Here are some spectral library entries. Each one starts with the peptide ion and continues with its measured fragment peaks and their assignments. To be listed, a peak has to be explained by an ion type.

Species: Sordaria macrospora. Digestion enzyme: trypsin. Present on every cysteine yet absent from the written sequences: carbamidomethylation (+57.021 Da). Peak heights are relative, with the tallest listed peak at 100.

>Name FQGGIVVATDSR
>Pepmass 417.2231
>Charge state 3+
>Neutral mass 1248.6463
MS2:
120.081=29 (immonium F)
143.117=7 (int GI-CO)
145.097=3 (int AT-CO)
158.092=5 (y1-NH3)
171.113=4 (int GI)
173.092=3 (int AT)
175.119=11 (y1)
228.134=17 (int GGI)
243.108=5 (int QGG)
245.122=6 (y2-NH3)
259.108=2 (b2-NH3)
262.151=100 (y2)
270.181=2 (int GIV)
276.134=17 (b2)
315.664=2 (y6-H2O++)
327.202=12 (int GGIV)
333.154=2 (b3)
356.193=6 (int QGGI)
360.155=2 (y3-NH3)
377.178=13 (y3)
390.178=10 (b4)
461.196=2 (y4-NH3)
475.267=15 (a5)
478.225=34 (y4)
486.237=4 (b5-NH3)
503.262=17 (b5)
531.253=19 (y5-H2O)
549.262=79 (y5)
574.332=9 (a6)
585.302=4 (b6-NH3)
602.328=9 (b6)
630.316=10 (y6-H2O)
648.332=32 (y6)
729.390=2 (y7-H2O)
Conf.: secure, 99%

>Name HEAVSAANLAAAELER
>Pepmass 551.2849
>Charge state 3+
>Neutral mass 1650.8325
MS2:
115.085=5 (int AA-CO)
143.082=6 (int AA)
175.119=19 (y1)
185.128=4 (int LA)
212.102=4 (int SAA-H2O)
230.113=5 (int SAA)
267.109=6 (b2)
304.162=4 (y2)
333.662=8 (b7++)
338.145=6 (b3)
400.219=4 (y3-NH3)
417.246=12 (y3)
437.213=13 (b4)
506.233=9 (b5-H2O)
524.246=6 (b5)
577.272=10 (b6-H2O)
595.283=33 (b6)
617.325=42 (y5)
666.321=30 (b7)
688.363=99 (y6)
752.363=8 (a8)
759.399=90 (y7)
780.362=100 (b8)
872.479=11 (y8)
893.442=14 (b9)
Conf.: secure, 99%